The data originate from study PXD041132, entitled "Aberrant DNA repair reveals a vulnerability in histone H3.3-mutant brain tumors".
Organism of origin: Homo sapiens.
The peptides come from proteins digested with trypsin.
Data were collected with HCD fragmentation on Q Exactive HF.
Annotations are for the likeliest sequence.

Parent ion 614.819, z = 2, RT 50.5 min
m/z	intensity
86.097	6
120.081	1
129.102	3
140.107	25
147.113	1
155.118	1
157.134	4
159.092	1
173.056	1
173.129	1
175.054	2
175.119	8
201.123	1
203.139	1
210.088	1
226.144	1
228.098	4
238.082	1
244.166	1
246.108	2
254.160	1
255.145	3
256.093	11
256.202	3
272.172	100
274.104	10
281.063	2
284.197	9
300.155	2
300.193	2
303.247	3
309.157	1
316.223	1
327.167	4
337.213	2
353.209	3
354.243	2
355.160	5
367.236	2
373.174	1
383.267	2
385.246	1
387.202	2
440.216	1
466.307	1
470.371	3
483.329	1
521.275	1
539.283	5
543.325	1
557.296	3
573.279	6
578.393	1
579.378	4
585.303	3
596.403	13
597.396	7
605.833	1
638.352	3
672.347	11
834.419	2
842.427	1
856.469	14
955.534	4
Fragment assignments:
175.119  y1
272.172  y2
387.202  y3
573.279  y4
672.347  y5
856.469  y6
955.534  y7
173.056  b2
274.104  b3
373.174  b4
557.296  b5
254.160  y2-18
255.145  y2-17
256.093  b3-18
355.160  b4-18
539.283  b5-18
638.352  b6-18
246.108  a3
173.129  internal TV-28
201.123  internal TV
256.202  internal VK[+56.0262]-28
284.197  internal VK[+56.0262]
367.236  internal TVK[+56.0262]-18
383.267  internal VK[+56.0262]V
385.246  internal TVK[+56.0262]
585.303  internal K[+56.0262]VWD
159.092  immonium W
Suggested sequence: DGTVK[+56.0262]VWDPR
Match confidence: highly likely, 90%
Chemical formula: C55H85N15O17
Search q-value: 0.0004
Species: Homo sapiens
Neutral mass: 1227.623 Da